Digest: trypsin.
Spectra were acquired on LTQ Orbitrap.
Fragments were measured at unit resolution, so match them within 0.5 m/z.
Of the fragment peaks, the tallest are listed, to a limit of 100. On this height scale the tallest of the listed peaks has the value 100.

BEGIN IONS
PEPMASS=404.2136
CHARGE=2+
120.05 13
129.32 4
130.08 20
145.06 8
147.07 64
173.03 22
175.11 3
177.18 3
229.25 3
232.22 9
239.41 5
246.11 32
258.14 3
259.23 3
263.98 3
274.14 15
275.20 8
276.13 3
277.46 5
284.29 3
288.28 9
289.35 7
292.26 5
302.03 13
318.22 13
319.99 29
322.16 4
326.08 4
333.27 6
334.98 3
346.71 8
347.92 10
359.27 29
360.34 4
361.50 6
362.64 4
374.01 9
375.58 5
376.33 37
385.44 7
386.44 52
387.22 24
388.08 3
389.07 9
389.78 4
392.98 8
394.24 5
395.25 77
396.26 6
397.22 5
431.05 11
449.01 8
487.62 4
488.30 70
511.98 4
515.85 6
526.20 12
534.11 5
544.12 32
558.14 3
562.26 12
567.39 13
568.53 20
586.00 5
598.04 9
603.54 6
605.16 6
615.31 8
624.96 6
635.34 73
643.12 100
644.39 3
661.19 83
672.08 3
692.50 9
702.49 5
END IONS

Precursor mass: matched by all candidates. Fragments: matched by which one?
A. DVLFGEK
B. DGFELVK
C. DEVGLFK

B; DGFELVK.

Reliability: very strong, 99%
Annotation:
120.05: F immonium
130.08: y(1)-17
145.06: a(2)
147.07: y(1)
173.03: b(2)
246.11: y(2)
302.03: b(3)-18
318.22: y(5)^2
319.99: b(3)
346.71: y(6)^2
359.27: y(3)
360.34: y(3) isotope
395.25: precursor-18^2
431.05: b(4)-18
449.01: b(4)
488.30: y(4)
562.26: b(5)
635.34: y(5)
661.19: b(6)
692.50: y(6)